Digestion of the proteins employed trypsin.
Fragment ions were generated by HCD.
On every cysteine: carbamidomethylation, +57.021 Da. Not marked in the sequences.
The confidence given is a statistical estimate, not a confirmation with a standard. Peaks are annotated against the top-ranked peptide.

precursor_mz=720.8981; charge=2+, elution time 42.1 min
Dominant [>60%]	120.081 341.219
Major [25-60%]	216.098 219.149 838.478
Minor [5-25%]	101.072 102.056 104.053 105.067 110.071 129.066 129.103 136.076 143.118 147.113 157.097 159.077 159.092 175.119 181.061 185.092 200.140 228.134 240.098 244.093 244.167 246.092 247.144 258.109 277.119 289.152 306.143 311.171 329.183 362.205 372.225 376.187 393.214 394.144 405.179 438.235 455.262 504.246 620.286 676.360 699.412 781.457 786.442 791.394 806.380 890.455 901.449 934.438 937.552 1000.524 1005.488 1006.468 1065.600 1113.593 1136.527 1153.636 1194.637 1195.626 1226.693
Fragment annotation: 147.113 y(1); 244.167 y(2); 341.219 y(3); 455.262 y(4); 781.457 y(8); 838.478 y(9); 937.552 y(10); 1065.600 y(11); 247.144 b(2); 376.187 b(3); 504.246 b(4); 129.103 y(1)-18; 438.235 y(4)-17; 219.149 a(2); 157.097 internal VG; 200.140 internal QV-28; 228.134 internal QV; 240.098 internal EQ-18; 258.109 internal EQ; 277.119 internal FE; 311.171 internal VNP; 405.179 internal FEQ; 101.072 imm(Q); 102.056 imm(E); 120.081 imm(F)
Top candidate: VFEQVGGGLVNPPK - 99%
Modified residues: none
Share of listed intensity explained: 55%
Bonds covered: 9 of 13
Neutral mass: 1439.782 Da
Order taken from the database: V1-F2, G7-V10
Probably mixed in: TGFMDVDGGSLQSK (2+, m/z 721.34): 159.077 b(2); 306.143 b(3); 362.205 y(3); 676.360 y(7); 791.394 y(8); 890.455 y(9); 1005.488 y(10); 1136.527 y(11)